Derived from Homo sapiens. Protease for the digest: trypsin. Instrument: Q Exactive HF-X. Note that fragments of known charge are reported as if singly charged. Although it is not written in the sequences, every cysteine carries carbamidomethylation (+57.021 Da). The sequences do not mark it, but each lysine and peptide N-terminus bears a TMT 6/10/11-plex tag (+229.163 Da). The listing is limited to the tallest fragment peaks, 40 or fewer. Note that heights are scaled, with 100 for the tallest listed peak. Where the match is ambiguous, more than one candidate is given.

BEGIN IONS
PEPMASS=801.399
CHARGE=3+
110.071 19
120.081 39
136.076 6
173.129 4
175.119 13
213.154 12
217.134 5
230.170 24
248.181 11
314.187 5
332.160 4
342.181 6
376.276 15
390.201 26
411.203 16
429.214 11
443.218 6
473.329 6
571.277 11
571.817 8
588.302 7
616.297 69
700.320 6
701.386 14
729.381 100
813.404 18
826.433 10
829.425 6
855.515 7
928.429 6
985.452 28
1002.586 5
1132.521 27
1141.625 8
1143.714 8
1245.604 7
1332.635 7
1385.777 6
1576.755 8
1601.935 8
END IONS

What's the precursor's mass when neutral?
Applying (m/z − 1.00728) × 3 yields 2401.175 Da.

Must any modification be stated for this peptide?
Nope.

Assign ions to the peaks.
[(175.119, "y1"), (443.218, "y3"), (571.277, "y4"), (700.320, "y5"), (813.404, "y6"), (928.429, "y7"), (985.452, "y8"), (1132.521, "y9"), (1245.604, "y10"), (1332.635, "y11"), (1576.755, "y13"), (390.201, "b1"), (616.297, "b3"), (729.381, "b4"), (826.433, "b5"), (588.302, "a3"), (701.386, "a4"), (332.160, "PFS internal"), (342.181, "PPF internal"), (429.214, "PPFS internal"), (110.071, "Imm-H"), (120.081, "Imm-F"), (230.170, "intact tag")]

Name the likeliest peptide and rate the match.
#1 CPELPPFSLFGDLEQHMR - 99%

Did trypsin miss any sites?
Count: 0.